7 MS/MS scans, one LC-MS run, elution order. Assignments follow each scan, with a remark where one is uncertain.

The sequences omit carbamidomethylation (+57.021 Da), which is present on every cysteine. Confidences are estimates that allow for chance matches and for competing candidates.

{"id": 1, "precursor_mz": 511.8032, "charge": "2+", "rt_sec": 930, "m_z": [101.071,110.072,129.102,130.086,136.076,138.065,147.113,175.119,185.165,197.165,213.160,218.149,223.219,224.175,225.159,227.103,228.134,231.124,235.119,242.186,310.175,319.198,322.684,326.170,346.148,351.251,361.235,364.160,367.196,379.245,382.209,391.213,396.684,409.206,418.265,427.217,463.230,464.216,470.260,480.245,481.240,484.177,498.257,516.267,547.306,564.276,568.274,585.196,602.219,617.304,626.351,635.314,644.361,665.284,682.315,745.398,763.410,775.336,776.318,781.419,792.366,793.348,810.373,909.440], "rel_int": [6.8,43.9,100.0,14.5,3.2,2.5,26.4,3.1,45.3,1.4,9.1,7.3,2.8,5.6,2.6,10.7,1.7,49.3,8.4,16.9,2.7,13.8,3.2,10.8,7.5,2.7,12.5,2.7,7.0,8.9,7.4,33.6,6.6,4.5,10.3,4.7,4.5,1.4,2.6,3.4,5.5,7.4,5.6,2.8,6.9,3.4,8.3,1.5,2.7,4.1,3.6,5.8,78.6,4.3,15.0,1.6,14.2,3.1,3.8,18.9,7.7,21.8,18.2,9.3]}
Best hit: LKHPEVTAK (secure)
Formula: C46H79N13O13 | Calculated mass: 1021.5920 Da
Assignments: 110.072: Imm-H | 129.102: y1-H2O+ | 130.086: y1-NH3+ | 147.113: y1+ | 218.149: y2+ | 224.175: b2-H2O+ | 225.159: b2-NH3+ | 227.103: internal-PE | 235.119: internal-HP | 242.186: b2+ | 319.198: y3+ | 322.684: y6++ | 326.170: internal-PEV | 346.148: internal-HPE-H2O | 351.251: a3+ | 361.235: b3-H2O+ | 364.160: internal-HPE | 379.245: b3+ | 382.209: y7-H2O++ | 391.213: y7++ | 418.265: y4+ | 427.217: internal-PEVT | 463.230: internal-HPEV | 498.257: internal-PEVTA | 547.306: y5+ | 626.351: y6-H2O+ | 644.361: y6+ | 763.410: y7-H2O+ | 781.419: y7+
Looks chimeric with: IVQNSNGYK, charge 2, m/z 511.77; its peaks: 213.160: b2+ | 310.175: y2+ | 367.196: y3+ | 481.240: y4+ | 568.274: y5+ | 682.315: y6+ | 810.373: y7+ | 909.440: y8+

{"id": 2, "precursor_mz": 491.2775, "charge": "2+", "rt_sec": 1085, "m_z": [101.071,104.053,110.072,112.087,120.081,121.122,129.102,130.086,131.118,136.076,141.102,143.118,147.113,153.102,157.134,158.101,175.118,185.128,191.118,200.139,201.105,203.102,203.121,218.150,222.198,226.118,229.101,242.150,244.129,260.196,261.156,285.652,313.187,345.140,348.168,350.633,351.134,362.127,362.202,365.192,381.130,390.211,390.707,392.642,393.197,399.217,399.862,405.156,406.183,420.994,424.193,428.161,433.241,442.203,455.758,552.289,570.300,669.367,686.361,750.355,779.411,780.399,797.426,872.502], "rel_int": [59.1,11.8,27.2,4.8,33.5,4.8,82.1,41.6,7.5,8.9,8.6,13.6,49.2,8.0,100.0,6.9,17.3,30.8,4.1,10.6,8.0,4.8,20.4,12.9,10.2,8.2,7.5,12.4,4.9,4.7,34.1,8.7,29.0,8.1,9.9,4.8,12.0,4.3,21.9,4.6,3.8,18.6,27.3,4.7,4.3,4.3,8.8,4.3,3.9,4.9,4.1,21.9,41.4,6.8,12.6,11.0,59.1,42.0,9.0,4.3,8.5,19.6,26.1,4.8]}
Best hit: ALQVHAGSAK (secure)
Formula: C42H72N14O13 | Calculated mass: 980.5403 Da
Assignments: 101.071: Imm-Q | 110.072: Imm-H | 129.102: y1-H2O+ | 130.086: y1-NH3+ | 147.113: y1+ | 157.134: a2+ | 185.128: b2+ | 200.139: y2-H2O+ | 218.150: y2+ | 242.150: internal-LQ | 285.652: y6++ | 313.187: b3+ | 362.202: y4+ | 365.192: internal-QVH | 390.211: y8-H2O++ | 390.707: y8-NH3++ | 399.217: y8++ | 433.241: y5+ | 455.758: y9++ | 552.289: y6-H2O+ | 570.300: y6+ | 669.367: y7+ | 779.411: y8-H2O+ | 780.399: y8-NH3+ | 797.426: y8+

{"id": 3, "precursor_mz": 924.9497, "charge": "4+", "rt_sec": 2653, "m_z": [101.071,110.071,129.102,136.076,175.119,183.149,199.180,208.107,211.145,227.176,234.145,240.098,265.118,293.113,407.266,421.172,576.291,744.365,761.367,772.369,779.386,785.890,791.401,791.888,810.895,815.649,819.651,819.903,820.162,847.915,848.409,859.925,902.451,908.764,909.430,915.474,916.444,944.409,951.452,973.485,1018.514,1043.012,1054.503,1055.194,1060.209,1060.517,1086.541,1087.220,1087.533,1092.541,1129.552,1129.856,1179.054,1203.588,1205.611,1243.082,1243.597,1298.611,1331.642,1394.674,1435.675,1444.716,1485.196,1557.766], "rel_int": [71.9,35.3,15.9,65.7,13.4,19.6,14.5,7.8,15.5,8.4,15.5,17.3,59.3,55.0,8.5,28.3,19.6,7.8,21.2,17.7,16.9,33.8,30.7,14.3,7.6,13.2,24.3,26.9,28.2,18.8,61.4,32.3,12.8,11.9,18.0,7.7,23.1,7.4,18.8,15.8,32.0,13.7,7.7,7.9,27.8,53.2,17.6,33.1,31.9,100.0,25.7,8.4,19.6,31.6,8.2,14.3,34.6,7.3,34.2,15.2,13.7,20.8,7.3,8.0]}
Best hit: YEQPPLVQQQGAGSEHIDHHIQGQGLSGQGLCAR isolated at M+1 (favoured); or YEQPPLVQ[Deamidated]QQGAGSEHIDHHIQGQGLSGQGLCAR (outside chance); or YEQPPLVQQ[Deamidated]QGAGSEHIDHHIQGQGLSGQGLCAR (outside chance); or YEQPPLVQQQ[Deamidated]GAGSEHIDHHIQGQGLSGQGLCAR (outside chance)
Assignments for the first candidate: 101.071: Imm-Q | 110.071: Imm-H | 136.076: Imm-Y | 175.119: y1+ | 183.149: internal-PL-CO | 211.145: internal-PL | 265.118: a2+ | 293.113: b2+ | 407.266: internal-PPLV | 421.172: b3+ | 576.291: y5+ | 761.367: y7+ | 791.401: y15++ | 819.651: y31++++ | 819.903: y31++++ 13C | 848.409: y8+ | 859.925: y16++ | 1018.514: y10+ | 1060.209: y30+++ | 1092.541: y31+++ | 1129.552: y11-NH3+ | 1179.054: y22++ | 1203.588: y12+ | 1243.082: y24++ | 1298.611: y25-NH3++ | 1331.642: y13+ | 1444.716: y14+

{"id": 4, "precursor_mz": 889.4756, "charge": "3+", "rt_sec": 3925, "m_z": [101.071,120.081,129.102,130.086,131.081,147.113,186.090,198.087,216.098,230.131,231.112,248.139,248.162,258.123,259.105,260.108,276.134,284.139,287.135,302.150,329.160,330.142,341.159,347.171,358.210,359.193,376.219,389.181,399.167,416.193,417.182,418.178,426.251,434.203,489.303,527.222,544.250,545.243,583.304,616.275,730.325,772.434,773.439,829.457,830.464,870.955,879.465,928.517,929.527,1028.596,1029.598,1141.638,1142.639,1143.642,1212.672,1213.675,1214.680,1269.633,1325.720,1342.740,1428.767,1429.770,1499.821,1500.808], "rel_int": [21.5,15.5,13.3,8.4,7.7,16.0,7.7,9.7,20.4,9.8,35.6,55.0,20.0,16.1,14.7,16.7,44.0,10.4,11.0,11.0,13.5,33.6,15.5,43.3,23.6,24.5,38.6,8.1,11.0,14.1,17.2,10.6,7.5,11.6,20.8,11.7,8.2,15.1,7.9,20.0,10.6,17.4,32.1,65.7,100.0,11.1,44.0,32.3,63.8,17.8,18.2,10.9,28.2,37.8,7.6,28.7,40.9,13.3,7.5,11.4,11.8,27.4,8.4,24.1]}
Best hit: SNEHLRRQFASQANVVGPWIQTK (probable)
Formula: C117H184N38O34 | Calculated mass: 2665.3837 Da
Assignments: 101.071: Imm-Q | 120.081: Imm-F | 129.102: y1-H2O+ | 130.086: y1-NH3+ | 147.113: y1+ | 248.162: y2+ | 287.135: internal-ASQ | 341.159: internal-GPW | 347.171: internal-QFA | 358.210: y3-H2O+ | 359.193: y3-NH3+ | 376.219: y3+ | 434.203: internal-QFAS | 489.303: y4+ | 772.434: y6+ | 829.457: y7+ | 928.517: y8+ | 1141.638: y10+ | 1212.672: y11+

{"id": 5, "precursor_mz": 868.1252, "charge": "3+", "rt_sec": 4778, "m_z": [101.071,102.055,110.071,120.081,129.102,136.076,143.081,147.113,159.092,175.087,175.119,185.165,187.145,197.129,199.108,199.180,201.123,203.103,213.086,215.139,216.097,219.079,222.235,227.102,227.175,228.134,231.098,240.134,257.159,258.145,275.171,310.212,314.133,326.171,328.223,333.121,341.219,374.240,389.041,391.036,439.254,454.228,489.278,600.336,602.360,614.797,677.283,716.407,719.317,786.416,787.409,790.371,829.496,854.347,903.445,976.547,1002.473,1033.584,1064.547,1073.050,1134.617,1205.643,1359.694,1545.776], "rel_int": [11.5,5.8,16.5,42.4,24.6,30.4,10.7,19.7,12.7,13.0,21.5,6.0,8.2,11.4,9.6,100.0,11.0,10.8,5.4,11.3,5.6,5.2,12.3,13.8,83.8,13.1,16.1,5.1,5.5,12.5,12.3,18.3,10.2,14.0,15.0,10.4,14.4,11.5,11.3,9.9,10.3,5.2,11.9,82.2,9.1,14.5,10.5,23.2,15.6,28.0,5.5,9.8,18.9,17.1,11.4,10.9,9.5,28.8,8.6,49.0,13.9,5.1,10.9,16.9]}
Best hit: ILTEPPTEDHLLQNTLWPEVQK isolated at M+1 (probable)
Formula: C118H185N29O37 | Calculated mass: 2600.3486 Da
Assignments: 101.071: Imm-Q | 102.055: Imm-E | 110.071: Imm-H | 129.102: y1-H2O+ | 147.113: y1+ | 159.092: Imm-W | 187.145: internal-LT-CO | 197.129: internal-LT-H2O | 199.108: internal-PT | 199.180: a2+ | 203.103: internal-TE-CO | 213.086: internal-TE-H2O | 215.139: internal-LT | 216.097: internal-NT | 227.102: internal-EP | 227.175: b2+ | 228.134: internal-VQ | 231.098: internal-TE | 257.159: y2-H2O+ | 258.145: y2-NH3+ | 275.171: y2+ | 310.212: b3-H2O+ | 326.171: internal-PEV | 328.223: b3+ | 374.240: y3+ | 439.254: b4-H2O+ | 454.228: internal-PEVQ | 600.336: y5+ | 786.416: y6+ | 1064.547: y18-NH3++ | 1073.050: y18++

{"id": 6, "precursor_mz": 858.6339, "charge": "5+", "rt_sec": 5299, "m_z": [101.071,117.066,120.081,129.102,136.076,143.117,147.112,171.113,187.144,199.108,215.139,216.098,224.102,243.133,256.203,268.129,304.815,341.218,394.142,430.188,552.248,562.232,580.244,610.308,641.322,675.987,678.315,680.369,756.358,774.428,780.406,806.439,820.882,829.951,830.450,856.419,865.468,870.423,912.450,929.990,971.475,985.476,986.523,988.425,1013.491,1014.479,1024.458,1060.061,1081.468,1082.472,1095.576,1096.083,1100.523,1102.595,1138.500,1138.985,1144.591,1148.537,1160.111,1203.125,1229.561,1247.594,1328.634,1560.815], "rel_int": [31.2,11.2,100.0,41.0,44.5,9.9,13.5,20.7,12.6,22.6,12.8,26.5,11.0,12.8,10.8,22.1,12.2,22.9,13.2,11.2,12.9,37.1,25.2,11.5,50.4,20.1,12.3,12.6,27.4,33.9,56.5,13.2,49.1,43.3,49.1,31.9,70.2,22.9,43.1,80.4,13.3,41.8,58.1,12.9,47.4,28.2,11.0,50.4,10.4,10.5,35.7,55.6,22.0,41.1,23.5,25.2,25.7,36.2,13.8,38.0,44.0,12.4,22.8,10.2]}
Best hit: GSPTSPLNAEKLESEEDVSQAFLEAVAEEKPHVKPYFSK isolated at M+1 (probable)
Formula: C191H295N47O65 | Calculated mass: 4287.1223 Da
Assignments: 101.071: Imm-Q | 117.066: a2+ | 120.081: Imm-F | 129.102: y1-H2O+ | 136.076: Imm-Y | 147.112: y1+ | 224.102: b3-H2O+ | 430.188: b5+ | 641.322: y5+ | 680.369: y11++ | 780.406: y13++ | 829.951: y14++ | 830.450: y14++ 13C | 865.468: y15++ | 929.990: y16++ | 986.523: y17++ | 1060.061: y18++ | 1095.576: y19++ | 1096.083: y19++ 13C | 1102.595: y9+ | 1203.125: y21++

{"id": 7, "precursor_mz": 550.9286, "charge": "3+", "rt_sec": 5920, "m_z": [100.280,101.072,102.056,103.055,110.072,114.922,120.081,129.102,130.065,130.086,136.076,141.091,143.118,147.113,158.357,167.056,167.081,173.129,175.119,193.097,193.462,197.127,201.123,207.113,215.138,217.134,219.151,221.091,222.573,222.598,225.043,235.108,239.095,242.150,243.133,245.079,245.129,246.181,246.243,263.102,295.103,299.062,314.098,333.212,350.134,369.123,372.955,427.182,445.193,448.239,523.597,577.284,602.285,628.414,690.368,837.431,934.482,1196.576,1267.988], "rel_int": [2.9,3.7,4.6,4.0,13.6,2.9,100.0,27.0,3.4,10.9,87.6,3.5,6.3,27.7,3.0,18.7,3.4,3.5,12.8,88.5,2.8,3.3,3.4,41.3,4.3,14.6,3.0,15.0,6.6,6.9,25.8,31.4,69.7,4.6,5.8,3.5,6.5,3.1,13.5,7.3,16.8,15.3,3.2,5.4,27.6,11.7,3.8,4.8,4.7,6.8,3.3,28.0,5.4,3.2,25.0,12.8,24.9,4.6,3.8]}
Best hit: GYSFDFPFLEDSVK (secure)
Formula: C79H107N15O24 | Calculated mass: 1649.7613 Da
Assignments: 102.056: Imm-E | 120.081: Imm-F | 129.102: y1-H2O+ | 130.086: y1-NH3+ | 136.076: Imm-Y | 147.113: y1+ | 193.097: a2+ | 207.113: internal-SF-CO | 215.138: internal-LE-CO | 217.134: internal-FP-CO | 221.091: b2+ | 235.108: internal-SF | 243.133: internal-LE | 245.129: internal-FP | 246.181: y2+ | 263.102: internal-FD | 333.212: y3+ | 350.134: internal-SFD | 445.193: internal-LEDS | 448.239: y4+ | 577.284: y5+ | 602.285: internal-PFLED | 690.368: y6+ | 837.431: y7+ | 934.482: y8+ | 1196.576: y10+

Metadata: The origin of the sample is Homo sapiens. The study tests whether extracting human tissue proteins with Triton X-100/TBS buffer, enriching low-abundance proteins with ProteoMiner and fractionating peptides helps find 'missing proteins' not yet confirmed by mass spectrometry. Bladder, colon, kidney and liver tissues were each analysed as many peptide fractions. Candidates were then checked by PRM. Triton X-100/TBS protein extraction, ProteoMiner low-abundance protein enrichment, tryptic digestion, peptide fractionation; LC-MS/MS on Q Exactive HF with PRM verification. Sample details: material: liver tissue; method: LC-MS/MS, Q Exactive HF. Fragmented using HCD.